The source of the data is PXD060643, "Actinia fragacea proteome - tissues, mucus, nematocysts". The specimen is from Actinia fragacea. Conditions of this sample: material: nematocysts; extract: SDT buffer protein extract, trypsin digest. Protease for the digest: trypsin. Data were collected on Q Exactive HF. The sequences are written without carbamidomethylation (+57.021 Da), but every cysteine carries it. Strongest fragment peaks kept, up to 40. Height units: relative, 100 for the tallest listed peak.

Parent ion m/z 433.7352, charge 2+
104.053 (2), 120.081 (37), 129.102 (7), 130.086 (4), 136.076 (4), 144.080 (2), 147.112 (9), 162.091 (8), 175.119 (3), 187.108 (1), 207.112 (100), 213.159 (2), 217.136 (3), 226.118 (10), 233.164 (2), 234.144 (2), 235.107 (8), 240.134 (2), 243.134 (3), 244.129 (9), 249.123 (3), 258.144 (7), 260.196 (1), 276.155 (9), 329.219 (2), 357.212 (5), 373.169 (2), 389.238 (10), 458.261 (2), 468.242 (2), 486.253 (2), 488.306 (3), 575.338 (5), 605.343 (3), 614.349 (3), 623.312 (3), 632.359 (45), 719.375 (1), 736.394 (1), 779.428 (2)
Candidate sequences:
* SFGSVLEK	99%
Modified residues: none
Molecular formula: C39H63N9O13
Precursor error: +1.5 ppm
Share of listed intensity explained: 84%
Bonds covered: 7 of 7
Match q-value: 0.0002
Protein match: Uncharacterized protein YMR196W-like isoform X1 (LOC116293963, A0A6P8HXD4)
Residues: 385-392
Fragment assignments: 147.112 [y1 +K]; 276.155 [y2 +E]; 389.238 [y3 +L]; 488.306 [y4 +V]; 575.338 [y5 +S]; 632.359 [y6 +G]; 779.428 [y7 +F]; 235.107 [b2 +SF]; 129.102 [y1-18]; 130.086 [y1-17]; 258.144 [y2-18]; 614.349 [y6-18]; 207.112 [a2]; 187.108 [internal SV]; 213.159 [internal VL]; 226.118 [internal GSV-18]; 243.134 [internal LE]; 244.129 [internal GSV]; 357.212 [internal GSVL]; 120.081 [Imm-F]